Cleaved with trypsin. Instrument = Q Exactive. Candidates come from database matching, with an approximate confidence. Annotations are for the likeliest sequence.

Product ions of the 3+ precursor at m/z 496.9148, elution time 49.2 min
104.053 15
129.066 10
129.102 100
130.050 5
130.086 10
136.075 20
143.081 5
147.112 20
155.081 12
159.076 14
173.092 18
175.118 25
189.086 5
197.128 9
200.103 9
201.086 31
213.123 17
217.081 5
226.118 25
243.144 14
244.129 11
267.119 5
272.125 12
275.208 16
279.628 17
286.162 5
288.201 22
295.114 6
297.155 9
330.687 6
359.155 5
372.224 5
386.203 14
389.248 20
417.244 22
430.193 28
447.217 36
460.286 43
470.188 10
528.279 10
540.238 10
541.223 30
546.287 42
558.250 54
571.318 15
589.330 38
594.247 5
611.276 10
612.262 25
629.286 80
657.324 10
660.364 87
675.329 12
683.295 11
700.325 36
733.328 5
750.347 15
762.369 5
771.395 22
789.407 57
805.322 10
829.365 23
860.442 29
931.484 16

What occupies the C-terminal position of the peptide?
That is lysine (K).

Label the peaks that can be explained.
129.10 [y1-H2O], 130.09 [y1-NH3], 143.08 [internal-AA], 147.11 [y1], 173.09 [internal-AE-CO], 200.10 [internal-AQ], 201.09 [internal-AE], 226.12 [b2-H2O], 243.14 [internal-NK], 244.13 [b2], 272.13 [internal-AAE], 275.21 [y2], 279.63 [b5^2], 286.16 [y5-H2O^2], 330.69 [y6^2], 359.16 [b3], 372.22 [y3-NH3], 386.20 [y7-H2O^2], 389.25 [y3], 430.19 [b4], 460.29 [y4], 540.24 [b5-H2O], 541.22 [b5-NH3], 558.25 [b5], 571.32 [y5-H2O], 589.33 [y5], 611.28 [b6-H2O], 612.26 [b6-NH3], 629.29 [b6], 660.36 [y6], 683.30 [b7-NH3], 700.33 [b7], 771.40 [y7-H2O], 789.41 [y7], 829.37 [b8], 860.44 [y8], 931.48 [y9]

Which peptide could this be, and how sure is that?
KDDAQAAEAEANKK
Est. probability: 0.99